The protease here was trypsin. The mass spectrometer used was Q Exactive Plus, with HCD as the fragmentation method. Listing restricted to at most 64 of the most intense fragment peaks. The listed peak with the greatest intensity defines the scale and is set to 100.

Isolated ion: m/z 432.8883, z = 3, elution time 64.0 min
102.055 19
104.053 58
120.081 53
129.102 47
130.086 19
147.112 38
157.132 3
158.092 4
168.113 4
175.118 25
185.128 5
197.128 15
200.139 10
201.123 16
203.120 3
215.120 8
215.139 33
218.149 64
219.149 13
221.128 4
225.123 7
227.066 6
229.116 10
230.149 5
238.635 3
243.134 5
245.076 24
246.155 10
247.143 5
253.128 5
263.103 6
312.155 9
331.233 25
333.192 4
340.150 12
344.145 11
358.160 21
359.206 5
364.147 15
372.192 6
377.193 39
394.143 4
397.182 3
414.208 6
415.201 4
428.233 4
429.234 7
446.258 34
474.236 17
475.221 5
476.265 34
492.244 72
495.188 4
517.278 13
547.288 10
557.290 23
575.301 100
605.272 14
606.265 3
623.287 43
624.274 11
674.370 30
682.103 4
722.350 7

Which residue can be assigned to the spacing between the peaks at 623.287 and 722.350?
A gap of 99.063 fits valine (V), residue mass 99.068.

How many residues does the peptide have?
A total of 11 residues.

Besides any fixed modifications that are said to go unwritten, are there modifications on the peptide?
No.

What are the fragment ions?
| m/z | ion |
|---|---|
| 147.112 | y1 |
| 218.149 | y2 |
| 331.233 | y3 |
| 446.258 | y4 |
| 575.301 | y5 |
| 674.370 | y6 |
| 230.149 | b2 |
| 492.244 | b4 |
| 623.287 | b5 |
| 722.350 | b6 |
| 129.102 | y1-H2O |
| 130.086 | y1-NH3 |
| 200.139 | y2-H2O |
| 201.123 | y2-NH3 |
| 429.234 | y4-NH3 |
| 215.120 | y4-NH3++ |
| 557.290 | y5-H2O |
| 359.206 | b3-H2O |
| 474.236 | b4-H2O |
| 475.221 | b4-NH3 |
| 605.272 | b5-H2O |
| 157.132 | IA-CO internal |
| 185.128 | IA internal |
| 227.066 | ED-H2O internal |
| 229.116 | VE internal |
| 245.076 | ED internal |
| 263.103 | FD internal |
| 340.150 | EDI-H2O internal |
| 344.145 | VED internal |
| 358.160 | EDI internal |
| 364.147 | TFD internal |
| 394.143 | FDM internal |
| 495.188 | TFDM internal |
| 102.055 | imm(E) |
| 104.053 | imm(M) |
| 120.081 | imm(F) |

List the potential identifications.
KTFDMVEDIAK
Confidence: confident, 99%

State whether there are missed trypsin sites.
1, on the C-terminal side of K1.

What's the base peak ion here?
Assignment for m/z 575.301: y5, i.e. the last 5 residues (EDIAK), charge 1+.

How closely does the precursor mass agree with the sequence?
m/z (calc) = 432.8883; error = -0.1 ppm.